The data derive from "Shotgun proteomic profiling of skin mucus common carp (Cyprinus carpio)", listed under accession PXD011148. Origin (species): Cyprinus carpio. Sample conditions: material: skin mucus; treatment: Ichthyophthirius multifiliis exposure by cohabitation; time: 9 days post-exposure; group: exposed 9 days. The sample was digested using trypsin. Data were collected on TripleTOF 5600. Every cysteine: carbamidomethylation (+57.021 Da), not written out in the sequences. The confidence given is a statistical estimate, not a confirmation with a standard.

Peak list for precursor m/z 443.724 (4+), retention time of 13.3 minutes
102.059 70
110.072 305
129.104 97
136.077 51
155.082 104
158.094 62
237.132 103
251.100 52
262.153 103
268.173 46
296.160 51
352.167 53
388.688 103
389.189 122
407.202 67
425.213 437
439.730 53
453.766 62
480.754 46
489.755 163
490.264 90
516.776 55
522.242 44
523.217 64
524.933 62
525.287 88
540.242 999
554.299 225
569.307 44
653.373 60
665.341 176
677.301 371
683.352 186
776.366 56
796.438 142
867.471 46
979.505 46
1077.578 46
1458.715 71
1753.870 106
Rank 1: EALEKRGPDVHDYSR [confident]
Share of listed intensity explained: 63%
Backbone bonds with an ion: 7 of 14
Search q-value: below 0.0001
Neutral mass: 1770.867 Da
What each peak is:
  110.072 H immonium
  136.077 Y immonium
  155.082 GP internal
  158.094 y(1)-NH3
  262.153 y(2)
  296.160 b(3)-H2O
  388.688 y(6)++
  407.202 y(3)-H2O
  425.213 y(3)
  489.755 b(9)-H2O++
  523.217 y(4)-NH3
  540.242 y(4)
  665.341 y(11)++
  677.301 y(5)
  776.366 y(6)
  1077.578 b(10)-H2O
  1458.715 y(12)